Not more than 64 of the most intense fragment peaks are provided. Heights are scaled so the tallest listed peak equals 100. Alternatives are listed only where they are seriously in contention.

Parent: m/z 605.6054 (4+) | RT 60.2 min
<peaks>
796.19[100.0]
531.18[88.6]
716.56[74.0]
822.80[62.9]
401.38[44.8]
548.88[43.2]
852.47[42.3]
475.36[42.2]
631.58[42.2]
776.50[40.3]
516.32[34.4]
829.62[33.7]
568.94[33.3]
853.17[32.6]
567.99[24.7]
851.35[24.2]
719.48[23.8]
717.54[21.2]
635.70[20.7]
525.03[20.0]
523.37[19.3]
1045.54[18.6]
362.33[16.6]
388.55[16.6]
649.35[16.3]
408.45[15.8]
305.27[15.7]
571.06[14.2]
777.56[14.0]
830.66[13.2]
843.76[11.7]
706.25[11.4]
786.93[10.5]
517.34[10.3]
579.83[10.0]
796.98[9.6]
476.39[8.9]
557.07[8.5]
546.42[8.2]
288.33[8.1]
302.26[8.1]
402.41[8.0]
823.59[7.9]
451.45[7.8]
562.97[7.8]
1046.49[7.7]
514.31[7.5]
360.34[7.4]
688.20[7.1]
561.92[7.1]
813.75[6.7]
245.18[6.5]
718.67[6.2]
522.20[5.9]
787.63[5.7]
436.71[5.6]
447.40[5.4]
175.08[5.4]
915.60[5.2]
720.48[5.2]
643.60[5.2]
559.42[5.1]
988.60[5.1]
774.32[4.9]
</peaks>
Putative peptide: (itraq8)-GIDEGPDGLK(itraq8)LISDIIR [very strong, 99%]
Chemical formula: C93[13C]14H183N27[15N]2O33
Theoretical neutral mass: 2418.3943 Da
Mass error: -0.8 ppm
Explained intensity: 72%
Bond coverage: 16 of 16
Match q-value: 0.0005
Measured neutral mass: 2418.392 Da
Order not fixed by the main ion series: none
Assignments:
<peaks>
796.19[100.0] "b10^2"
531.18[88.6] "unassigned"
716.56[74.0] "y6"
822.80[62.9] "y12^2"
401.38[44.8] "y3"
548.88[43.2] "y12^3"
852.47[42.3] "b11^2"
475.36[42.2] "b2"
631.58[42.2] "y8^2"
776.50[40.3] "b5"
516.32[34.4] "y4"
829.62[33.7] "y7"
568.94[33.3] "unassigned"
853.17[32.6] "unassigned"
567.99[24.7] "y13^3"
851.35[24.2] "y13^2"
719.48[23.8] "b4"
717.54[21.2] "y6 13C"
635.70[20.7] "unassigned"
525.03[20.0] "unassigned"
523.37[19.3] "b8^2"
1045.54[18.6] "b8"
362.33[16.6] "b1"
388.55[16.6] "unassigned"
649.35[16.3] "y15^3"
408.45[15.8] "unassigned"
305.27[15.7] "unassigned"
571.06[14.2] "b9-H2O^2"
777.56[14.0] "b5 13C"
830.66[13.2] "y7 13C"
843.76[11.7] "b11-H2O^2"
706.25[11.4] "unassigned"
786.93[10.5] "b10-H2O^2"
517.34[10.3] "y4 13C"
579.83[10.0] "b9^2"
796.98[9.6] "unassigned"
476.39[8.9] "b2 13C"
557.07[8.5] "unassigned"
546.42[8.2] "unassigned"
288.33[8.1] "y2"
302.26[8.1] "y5^2"
402.41[8.0] "y3 13C"
823.59[7.9] "unassigned"
451.45[7.8] "unassigned"
562.97[7.8] "unassigned"
1046.49[7.7] "b8 13C"
514.31[7.5] "b8-H2O^2"
360.34[7.4] "unassigned"
688.20[7.1] "y9^2"
561.92[7.1] "unassigned"
813.75[6.7] "y12-H2O^2"
245.18[6.5] "unassigned"
718.67[6.2] "unassigned"
522.20[5.9] "unassigned"
787.63[5.7] "unassigned"
436.71[5.6] "unassigned"
447.40[5.4] "a2"
175.08[5.4] "y1"
915.60[5.2] "y14^2"
720.48[5.2] "b4 13C"
643.60[5.2] "unassigned"
559.42[5.1] "unassigned"
988.60[5.1] "b7"
774.32[4.9] "y11^2"
</peaks>

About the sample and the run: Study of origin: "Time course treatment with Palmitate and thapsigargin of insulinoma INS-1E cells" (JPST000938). Species sampled: Rattus rattus. Enzymatic digestion was performed using trypsin. The mass spectrometer used was LTQ Orbitrap Velos, with CID as the fragmentation method. Low-resolution MS/MS; allow 0.5 m/z on fragment masses.